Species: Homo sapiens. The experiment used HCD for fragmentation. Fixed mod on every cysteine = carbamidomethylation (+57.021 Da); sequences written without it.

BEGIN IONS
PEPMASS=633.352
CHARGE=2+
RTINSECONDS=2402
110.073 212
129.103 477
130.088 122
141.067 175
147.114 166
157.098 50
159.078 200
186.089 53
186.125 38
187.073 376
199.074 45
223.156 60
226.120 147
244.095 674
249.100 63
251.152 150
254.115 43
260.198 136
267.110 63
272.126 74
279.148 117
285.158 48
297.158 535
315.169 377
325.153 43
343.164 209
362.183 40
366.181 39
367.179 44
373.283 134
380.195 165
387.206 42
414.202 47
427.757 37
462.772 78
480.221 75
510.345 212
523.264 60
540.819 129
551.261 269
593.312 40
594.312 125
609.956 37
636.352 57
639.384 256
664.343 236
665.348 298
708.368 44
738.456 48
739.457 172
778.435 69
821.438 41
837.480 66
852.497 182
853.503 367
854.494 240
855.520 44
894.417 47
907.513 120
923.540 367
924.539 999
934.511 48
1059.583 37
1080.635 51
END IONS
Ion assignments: 147.114 (y1), 260.198 (y2), 373.283 (y3), 510.345 (y4), 639.384 (y5), 738.456 (y6), 852.497 (y7), 923.540 (y8), 187.073 (b2), 244.095 (b3), 343.164 (b4), 414.202 (b5), 129.103 (y1-H2O), 130.088 (y1-NH3), 325.153 (b4-H2O), 159.078 (a2), 315.169 (a4), 272.126 (int DGV), 285.158 (int VAN), 362.183 (int EHI-H2O), 366.181 (int VEH), 380.195 (int EHI), 480.221 (int NVEH), 110.073 (H immonium)
Sequence: ADGVANVEHILK
Reliability: 99%
Mods: none | Elemental formula: C55H92N16O18 | Calculated mass: 1264.6776 Da | Protein match: Cytosolic 5'-nucleotidase 3A (NT5C3A, Q9H0P0) | Protein positions: 285-296 | Species: Homo sapiens